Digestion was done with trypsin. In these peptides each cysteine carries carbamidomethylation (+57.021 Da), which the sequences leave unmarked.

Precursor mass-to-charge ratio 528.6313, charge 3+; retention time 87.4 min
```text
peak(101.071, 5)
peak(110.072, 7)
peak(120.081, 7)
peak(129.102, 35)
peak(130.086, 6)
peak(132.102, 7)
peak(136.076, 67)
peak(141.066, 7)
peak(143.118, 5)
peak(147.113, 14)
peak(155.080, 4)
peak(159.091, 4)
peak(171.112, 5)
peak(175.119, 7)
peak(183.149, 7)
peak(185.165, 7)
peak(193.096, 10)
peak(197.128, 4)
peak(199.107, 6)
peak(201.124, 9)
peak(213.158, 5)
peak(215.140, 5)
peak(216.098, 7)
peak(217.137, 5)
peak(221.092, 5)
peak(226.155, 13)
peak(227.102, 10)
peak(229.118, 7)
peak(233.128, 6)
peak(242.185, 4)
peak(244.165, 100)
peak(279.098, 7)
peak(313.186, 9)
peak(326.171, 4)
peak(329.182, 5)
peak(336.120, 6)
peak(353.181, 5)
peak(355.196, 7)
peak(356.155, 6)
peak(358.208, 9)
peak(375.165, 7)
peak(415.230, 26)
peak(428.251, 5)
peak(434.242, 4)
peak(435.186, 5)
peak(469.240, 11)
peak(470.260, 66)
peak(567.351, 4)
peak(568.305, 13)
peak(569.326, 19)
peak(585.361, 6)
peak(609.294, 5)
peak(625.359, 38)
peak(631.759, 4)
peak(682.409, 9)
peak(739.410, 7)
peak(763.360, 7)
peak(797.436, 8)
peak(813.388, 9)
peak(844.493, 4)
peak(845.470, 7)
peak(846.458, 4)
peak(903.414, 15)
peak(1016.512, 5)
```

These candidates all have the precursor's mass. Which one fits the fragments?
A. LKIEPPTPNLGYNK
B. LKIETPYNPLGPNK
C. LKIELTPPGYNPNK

Answer B: LKIETPYNPLGPNK. Matched ions (b and y): 2 for A, 10 for B and 3 for C.

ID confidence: highly likely
Alternatives: LKIETPYNPLGNPK | less likely
Fragment annotation for the first candidate:
y(1)	147.11
y(3)	358.21
y(4)	415.23
y(6)	625.36
y(6)++	313.19
y(7)	739.41
b(2)	242.19
b(5)	585.36
b(6)	682.41
b(7)	845.47
y(1)-H2O	129.10
y(1)-NH3	130.09
b(5)-H2O	567.35
int(PYN)	375.17
imm Y	136.08